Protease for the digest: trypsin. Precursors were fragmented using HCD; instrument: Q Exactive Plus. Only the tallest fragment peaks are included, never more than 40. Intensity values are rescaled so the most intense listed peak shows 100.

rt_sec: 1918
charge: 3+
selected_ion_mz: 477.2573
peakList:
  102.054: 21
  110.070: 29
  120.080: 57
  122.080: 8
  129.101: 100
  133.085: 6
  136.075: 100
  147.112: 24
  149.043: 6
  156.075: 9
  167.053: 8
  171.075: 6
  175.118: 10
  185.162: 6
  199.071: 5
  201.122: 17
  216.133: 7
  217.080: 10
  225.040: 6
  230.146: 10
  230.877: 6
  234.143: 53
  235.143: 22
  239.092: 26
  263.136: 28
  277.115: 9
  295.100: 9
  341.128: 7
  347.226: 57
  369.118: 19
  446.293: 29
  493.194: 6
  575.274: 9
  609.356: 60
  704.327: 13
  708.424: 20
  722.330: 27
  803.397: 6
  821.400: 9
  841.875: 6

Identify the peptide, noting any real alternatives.
TKFESEVYVLSK, 99%

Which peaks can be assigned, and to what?
136.08 is imm. Y, 129.10 is y1-H2O, 609.36 is y5, 120.08 is imm. F, 347.23 is y3, 234.14 is y2, 446.29 is y4, 263.14 is internal VY, 722.33 is b6, 147.11 is y1, 235.14 is internal VY-CO, 102.05 is imm. E, 708.42 is y6, 201.12 is internal LS, 230.15 is b2, 217.08 is internal ES, 821.40 is b7, 277.12 is internal FE, 575.27 is b5-H2O, 216.13 is y2-H2O, 199.07 is internal ES-H2O

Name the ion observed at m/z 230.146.
The ion observed at m/z 230.146 is b2. It represents the first 2 residues (TK), charge 1+.